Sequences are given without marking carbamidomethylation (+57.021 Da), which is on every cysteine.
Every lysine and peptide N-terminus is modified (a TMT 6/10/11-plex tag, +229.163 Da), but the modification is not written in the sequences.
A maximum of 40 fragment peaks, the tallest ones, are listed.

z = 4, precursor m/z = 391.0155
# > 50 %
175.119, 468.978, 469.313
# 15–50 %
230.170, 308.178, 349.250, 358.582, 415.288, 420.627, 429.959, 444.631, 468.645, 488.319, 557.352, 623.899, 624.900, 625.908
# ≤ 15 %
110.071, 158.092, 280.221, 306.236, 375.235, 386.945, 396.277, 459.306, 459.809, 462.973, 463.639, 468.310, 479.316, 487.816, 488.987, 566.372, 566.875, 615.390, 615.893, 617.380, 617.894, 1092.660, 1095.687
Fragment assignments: 175.119 is y1 | 375.235 is y3 | 488.319 is y4 | 487.816 is y6^2+ | 358.582 is b3^3+ | 396.277 is b4^3+ | 429.959 is b5^3+ | 158.092 is y1-NH3 | 230.170 is tag ion
Possible sequences:
  KKEITVR | secure, 98%
Monoisotopic mass: 1560.0331 Da
Precursor mass error: -0.2 ppm
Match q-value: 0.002
Protein match: Probable ATP-dependent RNA helicase DDX17 (DDX17, Q92841)
Location: 155-161
Organism: Homo sapiens
Neutral mass: 1560.033 Da
Residues whose order the peaks leave open: K2-E3

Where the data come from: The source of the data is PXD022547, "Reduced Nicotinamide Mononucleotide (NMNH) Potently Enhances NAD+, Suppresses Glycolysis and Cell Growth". Sample origin: Homo sapiens. Sample conditions: material: cultured cells. Enzyme used for proteolysis: trypsin. The measurements used Orbitrap Fusion Lumos as the mass spectrometer and HCD for fragmentation.